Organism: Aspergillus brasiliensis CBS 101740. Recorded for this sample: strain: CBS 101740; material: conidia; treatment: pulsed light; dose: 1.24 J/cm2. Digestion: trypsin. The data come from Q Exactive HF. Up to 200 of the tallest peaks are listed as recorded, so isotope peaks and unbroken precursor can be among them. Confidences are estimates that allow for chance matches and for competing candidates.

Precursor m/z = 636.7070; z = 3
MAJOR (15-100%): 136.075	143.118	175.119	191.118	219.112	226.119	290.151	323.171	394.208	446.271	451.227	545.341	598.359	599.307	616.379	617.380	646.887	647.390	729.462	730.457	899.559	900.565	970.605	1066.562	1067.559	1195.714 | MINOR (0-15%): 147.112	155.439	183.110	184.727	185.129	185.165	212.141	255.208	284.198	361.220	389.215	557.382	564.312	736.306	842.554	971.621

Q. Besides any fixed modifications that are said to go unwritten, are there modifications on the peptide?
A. No, none to report.

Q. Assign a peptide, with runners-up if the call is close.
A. FAAVINPPQAGILAVGTIR
Confidence: 99%
Runners-up: none in contention

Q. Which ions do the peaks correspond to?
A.
ion	m/z
y6	616.379
y7	729.462
y13^2+	646.887
y4	446.271
y5	545.341
b3	290.151
y13^2+ isotope	647.390
y10	970.605
b2	219.112
y1	175.119
y9	899.559
internal-PPQAG	451.227
b11	1066.562
y12	1195.714
internal-PPQ	323.171
y12^2+	598.359
a2	191.118
internal-PQ	226.119
y6 isotope	617.380
y9 isotope	900.565
b11 isotope	1067.559
internal-PPQA	394.208
y8	842.554
b4	389.215
internal-LA	185.129
internal-PPQAGI	564.312
internal-AVI	284.198

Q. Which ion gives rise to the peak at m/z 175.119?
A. m/z 175.119: y1, the last residue (R), charge 1+.

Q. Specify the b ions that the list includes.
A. b2, b3, b4 and b11.